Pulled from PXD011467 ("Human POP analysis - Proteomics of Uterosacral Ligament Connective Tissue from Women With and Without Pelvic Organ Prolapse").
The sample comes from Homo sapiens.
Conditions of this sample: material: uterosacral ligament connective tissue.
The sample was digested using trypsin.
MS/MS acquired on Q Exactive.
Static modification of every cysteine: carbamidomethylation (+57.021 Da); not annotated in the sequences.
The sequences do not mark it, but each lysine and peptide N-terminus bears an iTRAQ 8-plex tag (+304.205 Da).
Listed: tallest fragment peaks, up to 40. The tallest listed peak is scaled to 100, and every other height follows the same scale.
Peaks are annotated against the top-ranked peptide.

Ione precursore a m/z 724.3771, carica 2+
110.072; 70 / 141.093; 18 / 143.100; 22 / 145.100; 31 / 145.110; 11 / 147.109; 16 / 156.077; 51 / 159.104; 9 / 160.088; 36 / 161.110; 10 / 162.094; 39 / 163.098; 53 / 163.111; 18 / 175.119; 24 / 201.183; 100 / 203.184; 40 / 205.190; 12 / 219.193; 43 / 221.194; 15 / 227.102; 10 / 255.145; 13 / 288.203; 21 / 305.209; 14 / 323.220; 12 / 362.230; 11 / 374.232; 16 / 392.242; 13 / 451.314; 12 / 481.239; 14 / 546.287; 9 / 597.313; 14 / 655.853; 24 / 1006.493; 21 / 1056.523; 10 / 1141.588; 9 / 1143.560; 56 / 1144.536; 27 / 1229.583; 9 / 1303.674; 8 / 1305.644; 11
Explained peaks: 156.08 [y1 +H] | 255.15 [y2 +V] | 481.24 [y4 +PE] | 1056.52 [y9] | 392.24 [b1 +S] | 597.31 [b8++] | 546.29 [b3-NH3] | 110.07 [Imm-H] | 305.21 [intact tag]
Candidate: SGNTFRPEVH
Estimated confidence: low
Lower-ranked matches: none found
Observed mass: 1446.740 Da